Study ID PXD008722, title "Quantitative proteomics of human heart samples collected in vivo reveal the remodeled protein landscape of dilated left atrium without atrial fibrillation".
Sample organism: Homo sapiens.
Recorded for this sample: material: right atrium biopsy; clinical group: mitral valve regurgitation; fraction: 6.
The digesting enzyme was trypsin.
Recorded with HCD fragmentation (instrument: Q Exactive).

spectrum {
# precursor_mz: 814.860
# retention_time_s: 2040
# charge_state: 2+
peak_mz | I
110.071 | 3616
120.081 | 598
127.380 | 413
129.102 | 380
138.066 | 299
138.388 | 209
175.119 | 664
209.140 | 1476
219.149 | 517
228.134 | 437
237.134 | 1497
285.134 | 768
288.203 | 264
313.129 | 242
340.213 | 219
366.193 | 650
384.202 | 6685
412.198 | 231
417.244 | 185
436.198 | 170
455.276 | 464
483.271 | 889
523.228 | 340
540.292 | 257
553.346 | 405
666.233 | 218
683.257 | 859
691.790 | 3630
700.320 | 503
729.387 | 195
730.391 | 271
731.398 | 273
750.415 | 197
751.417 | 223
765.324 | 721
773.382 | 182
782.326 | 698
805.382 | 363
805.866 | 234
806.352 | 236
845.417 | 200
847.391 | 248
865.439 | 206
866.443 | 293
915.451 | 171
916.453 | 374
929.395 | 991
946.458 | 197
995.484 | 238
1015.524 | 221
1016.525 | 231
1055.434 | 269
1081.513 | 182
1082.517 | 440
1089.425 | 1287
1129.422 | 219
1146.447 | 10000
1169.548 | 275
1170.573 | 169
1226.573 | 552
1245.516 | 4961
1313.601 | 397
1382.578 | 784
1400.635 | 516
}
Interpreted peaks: 175.119: y1 | 436.198: y3 | 523.228: y4 | 683.257: y5 | 782.326: y6 | 929.395: y7 | 1089.425: y8 | 1146.447: y9 | 1245.516: y10 | 1382.578: y11 | 691.790: y11++ | 765.324: y12++ | 384.202: b3 | 483.271: b4 | 540.292: b5 | 700.320: b6 | 847.391: b7 | 946.458: b8 | 666.233: y5-NH3 | 1129.422: y9-NH3 | 366.193: b3-H2O | 219.149: a2 | 455.276: a4 | 806.352: parent-NH3++ | 209.140: internal HV-CO | 237.134: internal HV | 285.134: internal FH | 110.071: Imm-H | 120.081: Imm-F
Assignment: VFHVGC(cam)FVC(cam)STC(cam)R 99%
Modified residues: carbamidomethylation on C6, carbamidomethylation on C9 and carbamidomethylation on C12; Molecular formula: C69H105N21O19S3; Calculated mass: 1627.7058 Da; Intensity explained: 82%; Cleavages seen: 11 of 12; Residues the ladder does not order: T11-C12
Looks chimeric with: LNSSGSSEDSFVEIR [z=2] - 228.134: b2 | 288.203: y2 | 417.244: y3 | 750.415: y6 | 865.439: y7 | 1081.513: y9